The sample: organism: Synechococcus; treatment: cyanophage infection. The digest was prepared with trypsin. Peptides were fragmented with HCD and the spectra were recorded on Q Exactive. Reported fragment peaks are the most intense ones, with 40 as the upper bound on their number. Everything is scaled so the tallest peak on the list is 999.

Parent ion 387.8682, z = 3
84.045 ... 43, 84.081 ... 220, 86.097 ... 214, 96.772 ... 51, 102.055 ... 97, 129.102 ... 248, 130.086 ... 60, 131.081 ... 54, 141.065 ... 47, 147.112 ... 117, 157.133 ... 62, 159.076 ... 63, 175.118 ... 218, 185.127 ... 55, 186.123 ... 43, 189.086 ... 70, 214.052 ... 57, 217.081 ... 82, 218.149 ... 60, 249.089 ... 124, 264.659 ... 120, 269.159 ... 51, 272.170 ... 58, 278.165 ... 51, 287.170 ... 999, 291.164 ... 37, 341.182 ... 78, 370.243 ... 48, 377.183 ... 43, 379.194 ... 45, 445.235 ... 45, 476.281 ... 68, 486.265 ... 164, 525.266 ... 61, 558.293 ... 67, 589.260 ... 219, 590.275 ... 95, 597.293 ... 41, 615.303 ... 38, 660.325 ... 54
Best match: TM(+15.99)KPDPK(+57.02)GSK
Est. probability: 75%
Observed mass: 1160.583 Da
Peak identities:
84.045 ... 43 "none", 84.081 ... 220 "immonium K-NH3", 86.097 ... 214 "none", 96.772 ... 51 "none", 102.055 ... 97 "none", 129.102 ... 248 "y1-H2O", 130.086 ... 60 "y1-NH3", 131.081 ... 54 "none", 141.065 ... 47 "none", 147.112 ... 117 "y1", 157.133 ... 62 "none", 159.076 ... 63 "none", 175.118 ... 218 "none", 185.127 ... 55 "none", 186.123 ... 43 "none", 189.086 ... 70 "none", 214.052 ... 57 "none", 217.081 ... 82 "none", 218.149 ... 60 "none", 249.089 ... 124 "b2", 264.659 ... 120 "none", 269.159 ... 51 "none", 272.170 ... 58 "none", 278.165 ... 51 "y5-H2O 2+", 287.170 ... 999 "y5 2+", 291.164 ... 37 "y3", 341.182 ... 78 "int. KPD", 370.243 ... 48 "none", 377.183 ... 43 "b3", 379.194 ... 45 "none", 445.235 ... 45 "none", 476.281 ... 68 "y4", 486.265 ... 164 "none", 525.266 ... 61 "b5-CH4SO", 558.293 ... 67 "none", 589.260 ... 219 "b5", 590.275 ... 95 "none", 597.293 ... 41 "none", 615.303 ... 38 "none", 660.325 ... 54 "none"